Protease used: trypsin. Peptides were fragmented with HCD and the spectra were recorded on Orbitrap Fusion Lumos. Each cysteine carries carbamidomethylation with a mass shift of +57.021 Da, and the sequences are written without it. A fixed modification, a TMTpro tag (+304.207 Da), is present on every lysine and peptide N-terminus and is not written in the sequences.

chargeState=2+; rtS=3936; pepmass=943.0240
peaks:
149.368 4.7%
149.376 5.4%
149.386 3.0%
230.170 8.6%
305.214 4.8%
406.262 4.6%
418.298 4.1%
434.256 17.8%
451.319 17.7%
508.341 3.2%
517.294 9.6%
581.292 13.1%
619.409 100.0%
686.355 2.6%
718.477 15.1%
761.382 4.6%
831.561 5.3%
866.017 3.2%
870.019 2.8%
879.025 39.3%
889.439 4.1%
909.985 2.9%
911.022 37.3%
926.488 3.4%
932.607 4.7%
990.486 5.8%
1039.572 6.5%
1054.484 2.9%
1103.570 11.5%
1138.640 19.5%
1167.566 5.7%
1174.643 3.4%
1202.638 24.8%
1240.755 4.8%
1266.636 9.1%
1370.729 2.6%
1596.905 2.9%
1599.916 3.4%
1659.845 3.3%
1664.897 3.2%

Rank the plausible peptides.
1. EM[Oxidation]PM[Oxidation]QTLVPAK, 99%

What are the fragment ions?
[(305.214, "intact tag"), (406.262, "a1"), (434.256, "b1"), (451.319, "y1"), (517.294, "b2-CH4SO"), (581.292, "b2"), (619.409, "y3"), (686.355, "int(PM[Oxidation]QTLV)"), (718.477, "y4"), (761.382, "b4-CH4SO"), (831.561, "y5"), (889.439, "b5-CH4SO"), (911.022, "prec-CH4SO++"), (932.607, "y6"), (990.486, "b6-CH4SO"), (1054.484, "b6"), (1103.570, "b7-CH4SO"), (1167.566, "b7"), (1202.638, "b8-CH4SO"), (1240.755, "y9-CH4SO"), (1266.636, "b8"), (1370.729, "b10-CH4SO")]